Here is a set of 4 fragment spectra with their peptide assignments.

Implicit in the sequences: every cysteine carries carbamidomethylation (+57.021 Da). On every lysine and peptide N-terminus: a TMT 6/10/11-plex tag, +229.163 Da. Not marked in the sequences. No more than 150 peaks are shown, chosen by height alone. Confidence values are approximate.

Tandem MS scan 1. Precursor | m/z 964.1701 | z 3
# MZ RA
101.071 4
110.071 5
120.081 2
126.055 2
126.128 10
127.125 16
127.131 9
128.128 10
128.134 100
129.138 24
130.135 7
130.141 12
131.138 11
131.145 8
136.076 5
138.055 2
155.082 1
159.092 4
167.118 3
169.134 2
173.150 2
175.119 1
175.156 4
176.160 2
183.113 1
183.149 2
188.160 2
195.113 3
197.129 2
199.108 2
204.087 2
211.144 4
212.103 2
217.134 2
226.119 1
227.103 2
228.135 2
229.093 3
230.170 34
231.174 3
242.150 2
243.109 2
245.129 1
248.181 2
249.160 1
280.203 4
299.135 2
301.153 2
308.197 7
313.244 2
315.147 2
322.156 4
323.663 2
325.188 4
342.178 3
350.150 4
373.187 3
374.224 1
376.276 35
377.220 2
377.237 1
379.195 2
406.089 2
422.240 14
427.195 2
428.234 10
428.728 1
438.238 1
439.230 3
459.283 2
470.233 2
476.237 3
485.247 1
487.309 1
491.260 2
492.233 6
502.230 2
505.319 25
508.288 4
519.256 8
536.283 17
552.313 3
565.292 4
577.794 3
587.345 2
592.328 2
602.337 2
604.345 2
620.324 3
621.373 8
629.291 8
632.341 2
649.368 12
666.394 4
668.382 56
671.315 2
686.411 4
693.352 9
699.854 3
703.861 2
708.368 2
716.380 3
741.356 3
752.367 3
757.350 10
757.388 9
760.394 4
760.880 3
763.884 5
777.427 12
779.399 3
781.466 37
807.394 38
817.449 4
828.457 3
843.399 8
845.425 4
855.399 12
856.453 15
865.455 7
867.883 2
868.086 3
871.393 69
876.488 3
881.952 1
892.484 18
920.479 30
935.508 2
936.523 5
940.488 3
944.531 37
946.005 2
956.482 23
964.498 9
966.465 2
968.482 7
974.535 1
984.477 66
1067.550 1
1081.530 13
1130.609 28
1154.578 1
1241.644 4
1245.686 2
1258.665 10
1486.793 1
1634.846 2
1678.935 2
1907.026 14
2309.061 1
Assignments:
| m/z | ion |
|---|---|
| 376.276 | y1 +K |
| 505.319 | y2 +E |
| 668.382 | y3 +Y |
| 781.466 | y4 +I |
| 944.531 | y5 +Y |
| 1130.609 | y6 +W |
| 1258.665 | y7 +Q |
| 1907.026 | y13 |
| 492.233 | b2 +M(ox)D |
| 629.291 | b3 +H |
| 315.147 | b3²⁺ |
| 757.350 | b4 +Q |
| 871.393 | b5 +N |
| 984.477 | b6 +I |
| 1081.530 | b7 +P |
| 487.309 | y2-H2O |
| 1241.644 | y7-NH3 |
| 428.234 | b2-CH4SO |
| 565.292 | b3-CH4SO |
| 693.352 | b4-CH4SO |
| 807.394 | b5-CH4SO |
| 427.195 | b5-H2O²⁺ |
| 920.479 | b6-CH4SO |
| 966.465 | b6-H2O |
| 843.399 | a5 |
| 956.482 | a6 |
| 167.118 | int(PP-CO) |
| 183.149 | int(IP-CO) |
| 195.113 | int(PP) |
| 211.144 | int(IP) |
| 228.135 | int(NI) |
| 229.093 | int(NN) |
| 242.150 | int(LQ) |
| 243.109 | int(QN) |
| 308.197 | int(IPP) |
| 322.156 | int(WY-CO) |
| 325.188 | int(NIP) |
| 342.178 | int(LNN) |
| 350.150 | int(WY) |
| 422.240 | int(NIPP) |
| 439.230 | int(PLNN) |
| 470.233 | int(NNLQ) |
| 536.283 | int(PPLNN) |
| 552.313 | int(PLNNL) |
| 649.368 | int(PPLNNL) |
| 101.071 | immonium Q |
| 110.071 | immonium H |
| 136.076 | immonium Y |
| 159.092 | immonium W |
| 230.170 | tag ion |
| 126.128 | reporter |
| 127.125 | reporter |
| 127.131 | reporter |
| 128.128 | reporter |
| 128.134 | reporter |
| 129.138 | reporter |
| 130.135 | reporter |
| 130.141 | reporter |
| 131.138 | reporter |
| 131.145 | reporter |
| 231.174 | tag ion 13C |
Candidate sequences:
- M(ox)DHQNIPPLNNLQWYIYEK: 99%
Backbone bonds with an ion: 13 of 18; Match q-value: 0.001; Measured neutral mass: 2889.488 Da

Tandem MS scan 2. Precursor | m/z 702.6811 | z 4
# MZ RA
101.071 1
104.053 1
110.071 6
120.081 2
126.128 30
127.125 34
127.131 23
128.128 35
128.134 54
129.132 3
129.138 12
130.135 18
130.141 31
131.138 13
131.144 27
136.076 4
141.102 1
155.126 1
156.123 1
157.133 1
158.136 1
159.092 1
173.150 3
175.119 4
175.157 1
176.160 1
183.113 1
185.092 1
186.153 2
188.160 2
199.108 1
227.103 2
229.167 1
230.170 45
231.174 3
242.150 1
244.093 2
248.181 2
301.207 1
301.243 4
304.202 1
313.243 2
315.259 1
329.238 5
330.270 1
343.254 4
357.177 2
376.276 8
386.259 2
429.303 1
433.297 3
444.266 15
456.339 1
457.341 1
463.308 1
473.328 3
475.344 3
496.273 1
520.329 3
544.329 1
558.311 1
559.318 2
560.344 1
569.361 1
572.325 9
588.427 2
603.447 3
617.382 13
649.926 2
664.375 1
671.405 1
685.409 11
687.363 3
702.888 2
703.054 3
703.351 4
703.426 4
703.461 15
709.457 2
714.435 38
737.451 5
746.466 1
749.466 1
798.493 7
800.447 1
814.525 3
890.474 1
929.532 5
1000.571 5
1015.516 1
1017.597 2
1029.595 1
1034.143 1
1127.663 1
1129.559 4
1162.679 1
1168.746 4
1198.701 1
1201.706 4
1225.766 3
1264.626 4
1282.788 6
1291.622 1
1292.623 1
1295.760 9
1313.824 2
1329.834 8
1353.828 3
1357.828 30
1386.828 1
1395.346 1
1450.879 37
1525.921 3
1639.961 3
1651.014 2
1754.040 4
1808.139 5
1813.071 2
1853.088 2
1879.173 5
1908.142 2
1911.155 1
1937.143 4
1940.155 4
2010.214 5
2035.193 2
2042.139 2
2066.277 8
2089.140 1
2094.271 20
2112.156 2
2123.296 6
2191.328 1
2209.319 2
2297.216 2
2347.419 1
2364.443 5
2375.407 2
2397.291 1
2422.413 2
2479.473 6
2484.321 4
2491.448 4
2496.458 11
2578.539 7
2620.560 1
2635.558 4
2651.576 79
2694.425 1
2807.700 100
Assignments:
| m/z | ion |
|---|---|
| 376.276 | y1 +K |
| 433.297 | y2 +G |
| 520.329 | y3 +S |
| 617.382 | y4 +P |
| 714.435 | y5 +P |
| 1168.746 | y7 +PK |
| 1225.766 | y8 +G |
| 1282.788 | y9 +G |
| 1353.828 | y10 +A |
| 1450.879 | y11 +P |
| 1808.139 | y12 +K |
| 1879.173 | y13 +A |
| 2010.214 | y14 +M |
| 2123.296 | y15 +I |
| 2364.443 | y17 +QI |
| 2479.473 | y18 +D |
| 329.238 | b1 +V |
| 444.266 | b2 +D |
| 572.325 | b3 +Q |
| 685.409 | b4 +I |
| 798.493 | b5 +I |
| 929.532 | b6 +M |
| 1000.571 | b7 +A |
| 1357.828 | b8 +K |
| 1525.921 | b10 +PA |
| 1639.961 | b12 +GG |
| 2094.271 | b14 +PK |
| 2191.328 | b15 +P |
| 2375.407 | b17 +PS |
| 2347.419 | y17-NH3 |
| 301.243 | a1 |
| 544.329 | a3 |
| 1329.834 | a8 |
| 2066.277 | a14 |
| 2807.700 | prec |
| 357.177 | int(DQI) |
| 560.344 | int(MAK) |
| 569.361 | int(GGPK) |
| 737.451 | int(PAGGPK) |
| 101.071 | immonium Q |
| 104.053 | immonium M |
| 230.170 | tag ion |
| 126.128 | reporter |
| 127.125 | reporter |
| 127.131 | reporter |
| 128.128 | reporter |
| 128.134 | reporter |
| 129.132 | reporter |
| 129.138 | reporter |
| 130.135 | reporter |
| 130.141 | reporter |
| 131.138 | reporter |
| 131.144 | reporter |
| 231.174 | tag ion 13C |
Candidate sequences:
- VDQIIMAKPAGGPKPPSGK: 99%
Backbone bonds with an ion: 17 of 18; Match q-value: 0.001; Measured neutral mass: 2806.695 Da

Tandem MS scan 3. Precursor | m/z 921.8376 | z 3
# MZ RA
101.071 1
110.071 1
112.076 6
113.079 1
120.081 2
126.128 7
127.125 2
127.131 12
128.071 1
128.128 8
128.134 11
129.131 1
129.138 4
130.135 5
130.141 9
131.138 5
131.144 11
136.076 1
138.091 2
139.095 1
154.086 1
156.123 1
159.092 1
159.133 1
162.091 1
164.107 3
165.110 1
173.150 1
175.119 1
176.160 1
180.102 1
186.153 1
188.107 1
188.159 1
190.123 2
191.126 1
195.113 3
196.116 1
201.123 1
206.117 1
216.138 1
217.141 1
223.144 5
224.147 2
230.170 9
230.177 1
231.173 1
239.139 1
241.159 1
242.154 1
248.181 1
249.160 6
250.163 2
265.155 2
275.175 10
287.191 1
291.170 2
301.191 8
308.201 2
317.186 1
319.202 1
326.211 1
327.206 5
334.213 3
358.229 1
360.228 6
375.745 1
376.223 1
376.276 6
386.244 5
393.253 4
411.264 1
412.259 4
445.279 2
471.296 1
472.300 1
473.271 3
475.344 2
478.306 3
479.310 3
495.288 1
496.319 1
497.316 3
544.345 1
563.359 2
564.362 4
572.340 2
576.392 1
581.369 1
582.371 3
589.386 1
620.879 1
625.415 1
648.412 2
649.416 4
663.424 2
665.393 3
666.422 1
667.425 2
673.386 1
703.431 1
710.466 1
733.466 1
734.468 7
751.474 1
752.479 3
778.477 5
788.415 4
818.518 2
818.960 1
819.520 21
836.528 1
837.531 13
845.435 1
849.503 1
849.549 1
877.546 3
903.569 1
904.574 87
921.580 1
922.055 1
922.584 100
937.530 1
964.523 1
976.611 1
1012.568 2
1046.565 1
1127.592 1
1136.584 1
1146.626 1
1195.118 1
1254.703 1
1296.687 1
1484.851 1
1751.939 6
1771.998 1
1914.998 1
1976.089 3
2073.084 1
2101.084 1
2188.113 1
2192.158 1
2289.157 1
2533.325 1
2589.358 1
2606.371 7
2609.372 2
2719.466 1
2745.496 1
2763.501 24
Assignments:
| m/z | ion |
|---|---|
| 376.276 | y1 +K |
| 475.344 | y2 +V |
| 576.392 | y3 +T |
| 663.424 | y4 +S |
| 849.503 | y5 +W |
| 1012.568 | y6 +Y |
| 1127.592 | y7 +D |
| 1484.851 | y8 +K |
| 1771.998 | y11 +SSL |
| 1976.089 | y13 +GF |
| 2192.158 | y15 +TD |
| 287.191 | b1 +G |
| 473.271 | b2 +W |
| 572.340 | b3 +V |
| 673.386 | b4 +T |
| 788.415 | b5 +D |
| 845.435 | b6 +G |
| 818.960 | b11²⁺ |
| 1751.939 | b12 +D |
| 1914.998 | b13 +Y |
| 2101.084 | b14 +W |
| 2188.113 | b15 +S |
| 2289.157 | b16 +T |
| 445.279 | a2 |
| 544.345 | a3 |
| 2073.084 | a14 |
| 2763.501 | prec |
| 120.081 | immonium F |
| 136.076 | immonium Y |
| 159.092 | immonium W |
| 230.170 | tag ion |
| 126.128 | reporter |
| 127.125 | reporter |
| 127.131 | reporter |
| 128.128 | reporter |
| 128.134 | reporter |
| 129.131 | reporter |
| 129.138 | reporter |
| 130.135 | reporter |
| 130.141 | reporter |
| 131.138 | reporter |
| 131.144 | reporter |
| 231.173 | tag ion 13C |
Candidate sequences:
- GWVTDGFSSLKDYWSTVK: 90%
Backbone bonds with an ion: 15 of 17; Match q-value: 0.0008; Measured neutral mass: 2762.491 Da

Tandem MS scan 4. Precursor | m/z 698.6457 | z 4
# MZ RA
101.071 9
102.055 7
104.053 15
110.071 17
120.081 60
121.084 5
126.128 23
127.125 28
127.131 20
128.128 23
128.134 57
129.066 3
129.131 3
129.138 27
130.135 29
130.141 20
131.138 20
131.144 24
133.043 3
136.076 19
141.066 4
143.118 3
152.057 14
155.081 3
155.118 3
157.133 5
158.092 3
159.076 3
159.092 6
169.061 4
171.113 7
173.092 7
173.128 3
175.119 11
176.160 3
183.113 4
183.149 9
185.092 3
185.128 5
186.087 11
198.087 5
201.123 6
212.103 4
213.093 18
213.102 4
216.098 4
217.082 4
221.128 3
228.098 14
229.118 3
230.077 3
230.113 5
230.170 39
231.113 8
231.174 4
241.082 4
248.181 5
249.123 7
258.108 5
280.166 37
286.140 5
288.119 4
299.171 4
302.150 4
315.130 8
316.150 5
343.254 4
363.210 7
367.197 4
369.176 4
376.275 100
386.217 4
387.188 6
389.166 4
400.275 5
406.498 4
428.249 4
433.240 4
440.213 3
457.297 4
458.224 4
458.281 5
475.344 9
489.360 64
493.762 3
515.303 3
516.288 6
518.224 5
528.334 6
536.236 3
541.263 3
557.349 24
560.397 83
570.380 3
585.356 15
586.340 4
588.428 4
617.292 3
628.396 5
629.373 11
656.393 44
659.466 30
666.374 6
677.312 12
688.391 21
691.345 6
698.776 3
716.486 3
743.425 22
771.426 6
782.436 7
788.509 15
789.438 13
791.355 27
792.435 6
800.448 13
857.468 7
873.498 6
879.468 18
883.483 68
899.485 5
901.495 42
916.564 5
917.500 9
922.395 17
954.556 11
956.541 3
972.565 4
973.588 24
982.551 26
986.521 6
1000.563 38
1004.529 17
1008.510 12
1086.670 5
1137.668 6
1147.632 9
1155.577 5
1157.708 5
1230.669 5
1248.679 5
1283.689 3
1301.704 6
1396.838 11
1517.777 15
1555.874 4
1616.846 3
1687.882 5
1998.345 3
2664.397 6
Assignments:
| m/z | ion |
|---|---|
| 376.275 | y1 +K |
| 489.360 | y2 +I |
| 560.397 | y3 +A |
| 659.466 | y4 +V |
| 788.509 | y5 +E |
| 916.564 | y6 +Q |
| 973.588 | y7 +G |
| 1086.670 | y8 +L |
| 1157.708 | y9 +A |
| 343.254 | b1 +I |
| 400.275 | b2 +G |
| 528.334 | b3 +Q |
| 585.356 | b4 +G |
| 656.393 | b5 +A |
| 743.425 | b6 +S |
| 800.448 | b7 +G |
| 901.495 | b8 +T |
| 1000.563 | b9 +V |
| 1147.632 | b10 +F |
| 1248.679 | b11 +T |
| 782.436 | b7-H2O |
| 883.483 | b8-H2O |
| 982.551 | b9-H2O |
| 1230.669 | b11-H2O |
| 1301.704 | b12-H2O |
| 1517.777 | b14-H2O |
| 1616.846 | b15-H2O |
| 1687.882 | b16-H2O |
| 628.396 | a5 |
| 873.498 | a8 |
| 972.565 | a9 |
| 129.066 | int(GA) |
| 141.066 | int(AS-H2O) |
| 143.118 | int(VA-CO) |
| 155.081 | int(TA-H2O) |
| 157.133 | int(AL-CO) |
| 158.092 | int(GQ-CO) |
| 159.076 | int(AS) |
| 171.113 | int(VA) |
| 173.092 | int(TA) |
| 173.128 | int(TV-CO) |
| 183.113 | int(TV-H2O) |
| 185.128 | int(AL) |
| 186.087 | int(GQ) |
| 198.087 | int(GAS-H2O) |
| 201.123 | int(TV) |
| 216.098 | int(GAS) |
| 217.082 | int(TD) |
| 221.128 | int(FT-CO) |
| 229.118 | int(EV) |
| 230.113 | int(QE-CO) |
| 231.113 | int(FT-H2O) |
| 249.123 | int(FT) |
| 258.108 | int(QE) |
| 286.140 | int(DVA) |
| 288.119 | int(ATD) |
| 299.171 | int(LGQ) |
| 315.130 | int(GQE) |
| 316.150 | int(TDV) |
| 387.188 | int(ATDV) |
| 389.166 | int(TATD) |
| 101.071 | immonium Q |
| 102.055 | immonium E |
| 120.081 | immonium F |
| 230.170 | tag ion |
| 126.128 | reporter |
| 127.125 | reporter |
| 127.131 | reporter |
| 128.128 | reporter |
| 128.134 | reporter |
| 129.131 | reporter |
| 129.138 | reporter |
| 130.135 | reporter |
| 130.141 | reporter |
| 131.138 | reporter |
| 131.144 | reporter |
| 121.084 | immonium F 13C |
| 231.174 | tag ion 13C |
Candidate sequences:
- IGQGASGTVFTATDVALGQEVAIK: 99%
Backbone bonds with an ion: 20 of 23; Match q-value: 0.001; Measured neutral mass: 2790.554 Da

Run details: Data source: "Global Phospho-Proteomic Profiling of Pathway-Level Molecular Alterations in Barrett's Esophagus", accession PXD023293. Source organism: Homo sapiens. The protein sample was treated with trypsin for digestion. Instrument: Q Exactive HF-X. Charge deconvolution was applied to those fragments whose charge was readable.